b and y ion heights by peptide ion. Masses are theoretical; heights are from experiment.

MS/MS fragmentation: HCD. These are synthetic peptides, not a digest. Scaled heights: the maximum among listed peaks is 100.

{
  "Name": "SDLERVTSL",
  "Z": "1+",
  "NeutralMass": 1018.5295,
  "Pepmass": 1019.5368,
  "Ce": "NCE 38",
  "mz": [203.066, 219.134, 316.150, 445.193, 575.351, 601.294, 704.394, 817.478, 888.442],
  "intensity": [14, 9, 31, 18, 19, 57, 44, 100, 9],
  "ann": ["b2+", "y2+", "b3+", "b4+", "y5+", "b5+", "y6+", "y7+", "b8+"]
}

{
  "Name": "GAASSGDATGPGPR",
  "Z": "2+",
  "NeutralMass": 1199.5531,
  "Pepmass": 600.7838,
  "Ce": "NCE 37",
  "mz": [129.066, 175.119, 200.103, 272.172, 287.135, 329.193, 374.167, 426.246, 431.188, 483.267, 584.315, 655.352, 770.379, 827.401, 914.433, 1001.465, 1072.502],
  "intensity": [56, 4, 37, 6, 11, 4, 2, 29, 1, 56, 54, 86, 35, 100, 97, 70, 16],
  "ann": ["b2+", "y1+", "b3+", "y2+", "b4+", "y3+", "b5+", "y4+", "b6+", "y5+", "y6+", "y7+", "y8+", "y9+", "y10+", "y11+", "y12+"]
}

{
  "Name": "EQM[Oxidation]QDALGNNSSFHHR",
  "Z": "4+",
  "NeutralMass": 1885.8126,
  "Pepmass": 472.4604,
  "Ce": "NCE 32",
  "mz": [175.119, 225.122, 258.108, 298.656, 312.178, 342.172, 385.688, 390.192, 405.144, 442.710, 449.237, 499.731, 528.242, 533.202, 584.784, 596.305, 620.302, 648.229, 683.337, 719.266, 770.369, 884.412, 1055.477],
  "intensity": [23, 1, 3, 2, 31, 4, 10, 2, 5, 16, 23, 15, 100, 4, 33, 14, 4, 15, 22, 17, 19, 9, 3],
  "ann": ["y1+", "y3++", "b2+", "y4++", "y2+", "y5++", "y6++", "y10+++", "b3+", "y7++", "y3+", "y8++", "y9++", "b4+", "y10++", "y4+", "y11++", "b5+", "y5+", "b6+", "y6+", "y7+", "y9+"]
}

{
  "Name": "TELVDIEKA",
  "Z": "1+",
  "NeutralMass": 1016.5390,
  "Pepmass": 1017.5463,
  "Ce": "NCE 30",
  "mz": [218.150, 231.098, 344.182, 347.193, 443.250, 460.277, 558.277, 575.304, 671.361, 674.372, 787.456, 800.404, 928.499],
  "intensity": [29, 83, 100, 18, 30, 23, 98, 39, 23, 16, 17, 13, 8],
  "ann": ["y2+", "b2+", "b3+", "y3+", "b4+", "y4+", "b5+", "y5+", "b6+", "y6+", "y7+", "b7+", "b8+"]
}

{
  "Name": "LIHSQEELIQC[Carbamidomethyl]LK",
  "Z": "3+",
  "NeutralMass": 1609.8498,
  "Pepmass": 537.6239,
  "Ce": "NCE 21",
  "mz": [147.113, 227.175, 260.197, 274.647, 290.166, 331.189, 354.687, 364.234, 387.731, 419.209, 420.228, 452.252, 475.751, 532.293, 548.286, 579.325, 596.322, 661.370, 676.337, 692.848, 708.367, 732.879, 749.390, 774.454, 837.410, 903.497, 950.494, 1063.578],
  "intensity": [9, 4, 3, 8, 2, 36, 14, 3, 20, 60, 21, 3, 60, 31, 100, 5, 4, 83, 4, 4, 12, 2, 1, 32, 43, 5, 42, 3],
  "ann": ["y1+", "b2+", "y2+", "y4++", "b5++", "y5++", "b6++", "b3+", "y6++", "b7++", "y3+", "y7++", "b8++", "b9++", "y4+", "b5+", "b10++", "y5+", "b11++", "y11++", "b6+", "b12++", "y12++", "y6+", "b7+", "y7+", "b8+", "b9+"]
}

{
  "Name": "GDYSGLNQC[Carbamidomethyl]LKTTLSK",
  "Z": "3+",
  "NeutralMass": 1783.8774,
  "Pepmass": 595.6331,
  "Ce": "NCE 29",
  "mz": [147.113, 173.056, 234.145, 336.119, 347.229, 423.151, 448.277, 475.771, 539.800, 549.324, 596.821, 653.363, 677.419, 681.874, 725.390, 790.503, 806.922, 950.534, 1078.593, 1192.635],
  "intensity": [6, 8, 12, 7, 3, 5, 3, 1, 4, 7, 31, 12, 5, 85, 100, 4, 21, 8, 3, 2],
  "ann": ["y1+", "b2+", "y2+", "b3+", "y3+", "b4+", "y4+", "y8++", "y9++", "y5+", "y10++", "y11++", "y6+", "y12++", "y13++", "y7+", "y14++", "y8+", "y9+", "y10+"]
}

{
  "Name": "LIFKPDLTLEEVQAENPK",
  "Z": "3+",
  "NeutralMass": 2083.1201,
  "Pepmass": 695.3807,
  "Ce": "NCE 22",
  "mz": [147.113, 227.175, 244.166, 343.677, 358.208, 374.244, 393.211, 457.733, 464.779, 487.251, 502.339, 521.321, 522.254, 558.288, 578.796, 585.842, 650.363, 686.347, 699.898, 714.419, 763.927, 785.415, 791.902, 799.445, 827.503, 855.949, 863.967, 914.458, 920.988, 928.550, 929.483, 1041.634, 1043.500, 1156.584, 1170.677, 1299.719, 1398.788, 1526.846],
  "intensity": [4, 28, 39, 9, 37, 5, 17, 4, 7, 34, 5, 11, 7, 64, 8, 43, 79, 100, 22, 2, 9, 44, 2, 16, 10, 2, 9, 37, 13, 31, 23, 20, 24, 3, 12, 19, 7, 1],
  "ann": ["y1+", "b2+", "y2+", "y6++", "y3+", "b3+", "y7++", "y8++", "b8++", "y4+", "b4+", "b9++", "y9++", "y5+", "y10++", "b10++", "b11++", "y6+", "b12++", "b6+", "b13++", "y7+", "y14++", "b14++", "b7+", "y15++", "b15++", "y8+", "b16++", "b8+", "y16++", "b9+", "y9+", "y10+", "b10+", "b11+", "b12+", "b13+"]
}